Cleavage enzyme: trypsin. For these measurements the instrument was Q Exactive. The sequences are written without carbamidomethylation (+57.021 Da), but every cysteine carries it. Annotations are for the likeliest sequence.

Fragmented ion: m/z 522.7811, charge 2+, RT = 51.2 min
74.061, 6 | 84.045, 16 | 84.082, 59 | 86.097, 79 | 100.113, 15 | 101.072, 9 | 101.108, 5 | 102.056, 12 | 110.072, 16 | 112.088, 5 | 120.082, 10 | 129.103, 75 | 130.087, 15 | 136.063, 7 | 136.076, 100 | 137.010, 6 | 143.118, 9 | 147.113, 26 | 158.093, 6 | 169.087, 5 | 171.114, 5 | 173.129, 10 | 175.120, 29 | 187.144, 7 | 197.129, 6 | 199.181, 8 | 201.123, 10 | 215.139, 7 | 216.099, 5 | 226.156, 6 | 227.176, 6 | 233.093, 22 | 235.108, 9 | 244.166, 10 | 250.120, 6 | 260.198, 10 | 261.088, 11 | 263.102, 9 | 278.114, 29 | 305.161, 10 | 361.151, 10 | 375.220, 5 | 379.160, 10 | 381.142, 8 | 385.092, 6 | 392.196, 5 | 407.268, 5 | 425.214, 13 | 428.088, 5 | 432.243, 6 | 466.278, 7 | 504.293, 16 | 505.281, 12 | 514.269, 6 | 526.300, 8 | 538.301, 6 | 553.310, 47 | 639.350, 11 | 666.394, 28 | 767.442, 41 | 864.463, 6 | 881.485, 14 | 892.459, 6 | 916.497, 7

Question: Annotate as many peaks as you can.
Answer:
| m/z | ion |
|---|---|
| 147.113 | y1 +K |
| 466.278 | y3 +YR |
| 553.310 | y4 +S |
| 666.394 | y5 +I |
| 767.442 | y6 +T |
| 881.485 | y7 +N |
| 278.114 | b2 +YN |
| 379.160 | b3 +T |
| 129.103 | y1-H2O |
| 130.087 | y1-NH3 |
| 375.220 | y6-H2O²⁺ |
| 864.463 | y7-NH3 |
| 432.243 | y7-H2O²⁺ |
| 261.088 | b2-NH3 |
| 361.151 | b3-H2O |
| 250.120 | a2 |
| 514.269 | precursor-NH3²⁺ |
| 173.129 | int(IS-CO) |
| 187.144 | int(TI-CO) |
| 197.129 | int(TI-H2O) |
| 201.123 | int(IS) |
| 215.139 | int(TI) |
| 216.099 | int(NT) |
| 74.061 | immonium T |
| 84.082 | immonium K-NH3 |
| 86.097 | immonium L/I |
| 101.108 | immonium K |
| 112.088 | immonium R-NH3 |
| 136.076 | immonium Y |

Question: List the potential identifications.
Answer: YNTISYRK
Conf.: 90%

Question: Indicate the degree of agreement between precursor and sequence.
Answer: We calculate m/z 522.7773, so the error is +7.3 ppm.

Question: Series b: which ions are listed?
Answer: b2 and b3.

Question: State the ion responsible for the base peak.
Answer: m/z 136.076 = immonium Y; the immonium ion of tyrosine.

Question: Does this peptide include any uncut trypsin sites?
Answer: 1 (after R7).